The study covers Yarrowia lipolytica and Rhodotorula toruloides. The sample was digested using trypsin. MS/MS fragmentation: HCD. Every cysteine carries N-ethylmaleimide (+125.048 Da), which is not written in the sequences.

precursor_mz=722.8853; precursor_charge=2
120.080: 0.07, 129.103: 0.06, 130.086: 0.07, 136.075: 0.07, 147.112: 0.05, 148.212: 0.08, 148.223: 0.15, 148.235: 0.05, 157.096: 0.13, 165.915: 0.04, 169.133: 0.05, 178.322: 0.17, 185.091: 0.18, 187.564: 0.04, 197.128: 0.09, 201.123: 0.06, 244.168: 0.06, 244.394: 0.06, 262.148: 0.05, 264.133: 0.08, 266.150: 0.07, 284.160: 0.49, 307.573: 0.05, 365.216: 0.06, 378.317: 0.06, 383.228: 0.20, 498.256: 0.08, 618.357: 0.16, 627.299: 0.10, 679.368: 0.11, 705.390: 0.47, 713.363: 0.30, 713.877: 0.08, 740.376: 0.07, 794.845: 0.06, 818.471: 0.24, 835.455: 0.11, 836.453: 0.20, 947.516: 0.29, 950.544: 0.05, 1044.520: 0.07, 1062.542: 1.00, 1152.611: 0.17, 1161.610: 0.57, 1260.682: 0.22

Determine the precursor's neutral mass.
Neutral mass = 2 × (m/z − 1.00728) = 1443.756 Da.

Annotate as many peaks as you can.
262.148 y2 | 618.357 y6 | 705.390 y7 | 818.471 y8 | 947.516 y9 | 1062.542 y10 | 1161.610 y11 | 1260.682 y12 | 679.368 y13^2 | 185.091 b2 | 284.160 b3 | 383.228 b4 | 498.256 b5 | 627.299 b6 | 740.376 b7 | 1044.520 y10-18 | 266.150 b3-18 | 365.216 b4-18 | 157.096 a2 | 713.877 prec-18^2 | 169.133 int PV-28 | 197.128 int PV | 201.123 int LS

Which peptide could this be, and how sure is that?
SPVVDELSGSVLSR 0.99

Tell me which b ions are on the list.
b2, b3, b4, b5, b6 and b7.

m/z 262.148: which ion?
m/z 262.148 is labelled y2, which refers to the last 2 residues (SR), charge 1+.

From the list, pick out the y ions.
y2, y6, y7, y8, y9, y10, y11, y12 and y13.

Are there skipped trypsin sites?
It has none.